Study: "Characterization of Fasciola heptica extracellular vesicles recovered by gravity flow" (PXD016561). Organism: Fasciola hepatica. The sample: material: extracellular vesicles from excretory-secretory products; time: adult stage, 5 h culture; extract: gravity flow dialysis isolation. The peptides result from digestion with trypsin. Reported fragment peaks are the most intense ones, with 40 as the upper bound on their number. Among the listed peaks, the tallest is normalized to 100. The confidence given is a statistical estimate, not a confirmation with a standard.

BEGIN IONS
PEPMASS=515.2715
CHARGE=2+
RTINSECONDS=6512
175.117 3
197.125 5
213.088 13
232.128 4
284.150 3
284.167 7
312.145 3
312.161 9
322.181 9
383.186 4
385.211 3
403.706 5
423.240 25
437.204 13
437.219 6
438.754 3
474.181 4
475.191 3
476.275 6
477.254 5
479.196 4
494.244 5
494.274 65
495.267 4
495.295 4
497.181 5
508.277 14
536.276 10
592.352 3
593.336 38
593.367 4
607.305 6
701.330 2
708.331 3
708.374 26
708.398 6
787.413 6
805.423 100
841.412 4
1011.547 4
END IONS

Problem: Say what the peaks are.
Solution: y1+ +R at 175.117; y3+ +TF at 423.240; y4+ +A at 494.274; y5+ +V at 593.336; y6+ +D at 708.374; y7+ +P at 805.423; b3+ +[-17.0265]-QLP at 322.181; b4+ +D at 437.204; b5+ +V at 536.276; b6+ +A at 607.305; y4-NH3+ at 477.254; y7-H2O+ at 787.413; a2+ at 197.125; a5+ at 508.277; internal-PD at 213.088

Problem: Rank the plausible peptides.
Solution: [-17.0265]-QLPDVATFR (0.99)

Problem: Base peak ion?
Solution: The peak at m/z 805.423 is y7+: the last 7 residues (PDVATFR), charge 1+.

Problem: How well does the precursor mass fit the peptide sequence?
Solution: Theoretical m/z 515.2718; mass error -0.6 ppm.

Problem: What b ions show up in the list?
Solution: b3, b4, b5 and b6.